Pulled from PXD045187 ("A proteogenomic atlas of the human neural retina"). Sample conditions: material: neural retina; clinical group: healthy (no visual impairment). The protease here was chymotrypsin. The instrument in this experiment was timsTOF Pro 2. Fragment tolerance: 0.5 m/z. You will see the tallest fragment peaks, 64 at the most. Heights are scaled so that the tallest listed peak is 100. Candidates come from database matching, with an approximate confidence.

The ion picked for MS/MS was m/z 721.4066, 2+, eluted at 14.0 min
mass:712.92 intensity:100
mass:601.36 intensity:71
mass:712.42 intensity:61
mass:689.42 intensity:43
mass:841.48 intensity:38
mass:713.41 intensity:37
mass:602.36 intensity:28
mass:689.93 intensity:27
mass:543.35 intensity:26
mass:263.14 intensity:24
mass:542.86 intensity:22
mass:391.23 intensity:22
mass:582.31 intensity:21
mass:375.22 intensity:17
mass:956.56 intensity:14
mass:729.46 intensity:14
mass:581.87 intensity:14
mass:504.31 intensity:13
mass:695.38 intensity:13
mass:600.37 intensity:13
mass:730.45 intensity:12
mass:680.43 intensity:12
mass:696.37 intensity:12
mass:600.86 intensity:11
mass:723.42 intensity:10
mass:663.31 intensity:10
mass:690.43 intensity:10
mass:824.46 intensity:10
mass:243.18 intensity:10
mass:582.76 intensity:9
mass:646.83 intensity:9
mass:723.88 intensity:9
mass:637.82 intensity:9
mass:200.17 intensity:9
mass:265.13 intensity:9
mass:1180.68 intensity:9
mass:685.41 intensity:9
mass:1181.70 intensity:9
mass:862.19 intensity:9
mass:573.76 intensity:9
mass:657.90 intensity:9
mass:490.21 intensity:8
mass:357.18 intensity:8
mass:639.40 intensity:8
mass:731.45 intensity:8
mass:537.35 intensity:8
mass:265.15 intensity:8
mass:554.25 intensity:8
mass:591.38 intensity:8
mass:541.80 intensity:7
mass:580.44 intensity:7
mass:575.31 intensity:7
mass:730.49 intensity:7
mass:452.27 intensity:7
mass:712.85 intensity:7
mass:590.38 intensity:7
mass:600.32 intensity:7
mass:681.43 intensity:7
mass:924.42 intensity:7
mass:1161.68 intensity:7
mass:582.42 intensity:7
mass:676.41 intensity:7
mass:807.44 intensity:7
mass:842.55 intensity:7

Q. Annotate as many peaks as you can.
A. [(243.18, "b2"), (263.14, "y2"), (391.23, "y3"), (504.31, "y4"), (542.86, "y9 2+"), (582.31, "b5-H2O"), (590.38, "b10 2+"), (591.38, "y10-H2O 2+"), (600.37, "b5"), (601.36, "y5"), (602.36, "y5 M+1"), (685.41, "a6"), (695.38, "b6-H2O"), (712.42, "precursor-H2O 2+"), (729.46, "y6"), (824.46, "b7-NH3"), (841.48, "b7"), (956.56, "y8"), (1161.68, "b10-H2O")]

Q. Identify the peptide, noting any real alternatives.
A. ELDKNLKPIKPM[+15.9949] [99%]

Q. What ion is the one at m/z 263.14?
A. The signal at m/z 263.14 corresponds to y2, namely the last 2 residues (PM), charge 1+.

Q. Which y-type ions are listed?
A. y2, y3, y4, y5, y6, y8 and y9.

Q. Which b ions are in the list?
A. b2, b5, b7 and b10.

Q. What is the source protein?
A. Probable phosphoglycerate mutase 4 (PGAM4, Q8N0Y7), residues 219 to 230; the same sequence is also encoded elsewhere (other genes: 1).